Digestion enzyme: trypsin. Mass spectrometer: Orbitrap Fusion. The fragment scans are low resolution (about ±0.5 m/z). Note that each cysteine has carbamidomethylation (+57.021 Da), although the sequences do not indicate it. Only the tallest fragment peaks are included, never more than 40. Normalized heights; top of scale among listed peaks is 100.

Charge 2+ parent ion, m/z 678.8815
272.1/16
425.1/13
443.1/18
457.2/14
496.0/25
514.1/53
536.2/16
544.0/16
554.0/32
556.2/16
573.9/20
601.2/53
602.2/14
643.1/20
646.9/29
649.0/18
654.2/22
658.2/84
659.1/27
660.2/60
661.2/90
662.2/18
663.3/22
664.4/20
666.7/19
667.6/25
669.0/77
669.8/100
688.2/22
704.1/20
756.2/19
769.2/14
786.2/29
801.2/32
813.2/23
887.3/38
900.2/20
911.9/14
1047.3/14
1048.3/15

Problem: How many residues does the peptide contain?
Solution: It contains 14 residues.

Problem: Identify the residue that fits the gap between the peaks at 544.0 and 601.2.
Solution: The spacing comes out at 57.2. That corresponds to glycine (G), residue mass 57.0.

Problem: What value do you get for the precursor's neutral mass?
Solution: Subtract 1.00728 from the m/z and multiply the result by 2: 1355.748 Da.

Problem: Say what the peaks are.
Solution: b4 457.2, y6 544.0, b5 556.2, y12²⁺ 573.9, y7 601.2, y7+i 602.2, parent-H2O²⁺ 669.8, y8 688.2, b7 756.2, y9 801.2, b8 813.2, y10 900.2, y11 1047.3

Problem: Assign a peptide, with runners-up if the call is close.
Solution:
1. PLVM(ox)VISGPSGVGK - very high

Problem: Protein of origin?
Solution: guanylate kinase (KP509_13G073700, A0A8T2TJX9), residues 153 to 166.

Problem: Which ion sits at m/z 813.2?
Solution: The peak at m/z 813.2 belongs to b8, i.e. the first 8 residues (PLVMVISG), charge 1+.

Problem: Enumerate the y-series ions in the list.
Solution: y6, y7, y8, y9, y10, y11 and y12.